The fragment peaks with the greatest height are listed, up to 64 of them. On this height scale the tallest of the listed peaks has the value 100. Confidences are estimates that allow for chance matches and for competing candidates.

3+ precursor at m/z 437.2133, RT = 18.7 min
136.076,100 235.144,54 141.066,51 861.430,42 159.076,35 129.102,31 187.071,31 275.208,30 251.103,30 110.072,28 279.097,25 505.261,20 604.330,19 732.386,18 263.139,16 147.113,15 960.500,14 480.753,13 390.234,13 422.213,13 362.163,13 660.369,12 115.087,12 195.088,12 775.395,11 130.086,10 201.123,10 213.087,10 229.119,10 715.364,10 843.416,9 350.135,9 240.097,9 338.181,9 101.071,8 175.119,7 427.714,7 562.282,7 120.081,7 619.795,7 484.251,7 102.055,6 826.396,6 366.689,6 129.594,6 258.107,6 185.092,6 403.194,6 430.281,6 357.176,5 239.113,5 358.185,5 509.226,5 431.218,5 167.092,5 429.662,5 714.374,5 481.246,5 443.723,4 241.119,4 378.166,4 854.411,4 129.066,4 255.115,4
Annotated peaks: 101.071: immonium Q; 102.055: immonium E; 129.102: y1-18; 129.594: y2-17^2+; 130.086: y1-17; 136.076: immonium Y; 147.113: y1; 159.076: a2; 187.071: b2; 201.123: internal VE-28; 229.119: internal VE; 235.144: internal YV-28; 240.097: internal EQ-18; 251.103: internal DY-28; 258.107: internal EQ; 263.139: internal YV; 275.208: y2; 279.097: internal DY; 350.135: b3; 357.176: internal VEQ; 358.185: y6-17^2+; 378.166: internal DYV; 390.234: y3; 422.213: y7-18^2+; 431.218: y7^2+; 480.753: y8^2+; 505.261: y4; 562.282: y9^2+; 604.330: y5; 619.795: y10^2+; 714.374: y6-18; 715.364: y6-17; 732.386: y6; 843.416: y7-18; 861.430: y7; 960.500: y8
Likeliest peptide: ADYVEQVDDKK 0.99
Modifications: none; Elemental formula: C56H88N14O22; Theoretical neutral mass: 1308.6198 Da; Error: -1.3 ppm; Explained intensity: 71%

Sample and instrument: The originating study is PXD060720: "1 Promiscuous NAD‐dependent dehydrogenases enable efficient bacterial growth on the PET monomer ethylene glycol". The sample comes from Paracoccus denitrificans SD1. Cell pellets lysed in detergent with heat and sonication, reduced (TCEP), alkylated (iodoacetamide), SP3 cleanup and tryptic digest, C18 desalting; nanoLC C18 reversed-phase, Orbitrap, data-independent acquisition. Sample conditions: material: cells. The peptides result from digestion with trypsin. Instrument used: Orbitrap Exploris 480. Fragmentation used: HCD.